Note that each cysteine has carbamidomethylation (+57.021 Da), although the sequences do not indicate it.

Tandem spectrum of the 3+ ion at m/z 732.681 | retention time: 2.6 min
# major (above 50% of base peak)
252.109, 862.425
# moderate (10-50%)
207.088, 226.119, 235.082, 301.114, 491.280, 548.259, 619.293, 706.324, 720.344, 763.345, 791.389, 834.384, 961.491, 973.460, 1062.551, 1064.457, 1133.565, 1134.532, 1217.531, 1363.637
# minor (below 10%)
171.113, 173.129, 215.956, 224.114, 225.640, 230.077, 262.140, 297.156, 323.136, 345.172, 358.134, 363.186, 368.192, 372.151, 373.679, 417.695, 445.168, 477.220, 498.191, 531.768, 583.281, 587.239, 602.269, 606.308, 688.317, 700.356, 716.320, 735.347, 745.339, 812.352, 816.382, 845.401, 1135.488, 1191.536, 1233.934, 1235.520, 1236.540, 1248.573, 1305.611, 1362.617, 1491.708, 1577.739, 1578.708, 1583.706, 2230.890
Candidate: HNPQAASGAGGDATVAANDKTDK, probability 0.99
Backbone bonds with an ion: 18 of 22; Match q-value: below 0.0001; Protein: C-CAP/cofactor C-like domain-containing protein (SMACR_03695, A0A8S9A1S2); Position in protein: 107-129; Protein's organism: Sordaria macrospora; Observed mass: 2195.021 Da; Order not shown by the fragments: H1-N2, P3-Q4, G11-D12, D22-K23
Fragment annotation:
171.113	int(VA)
224.114	a2
226.119	int(PQ)
230.077	int(ND)
235.082	b2-NH3
252.109	b2
262.140	y2
297.156	int(PQA)
301.114	int(AND)
345.172	y3-H2O
363.186	y3
368.192	int(PQAA)
372.151	int(AAND)
417.695	b9^2
477.220	b4
491.280	y4
531.768	y10^2
548.259	b5
602.269	b6-NH3
606.308	y5
619.293	b6
688.317	b7-H2O
706.324	b7
720.344	y6
735.347	a8
745.339	b8-H2O
763.345	b8
791.389	y7
816.382	b9-H2O
834.384	b9
845.401	y8-NH3
862.425	y8
961.491	y9
1062.551	y10
1133.565	y11
1217.531	b14-H2O
1305.611	y13
1577.739	y17

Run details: Sample: Sordaria macrospora. Sample details: strain: R19027 (wild type); genotype: wild type; genome: PRJNA391581; material: mycelium; time: 7 days; medium: BMM liquid medium; method: trypsin digestion, pH 8. Digest: trypsin.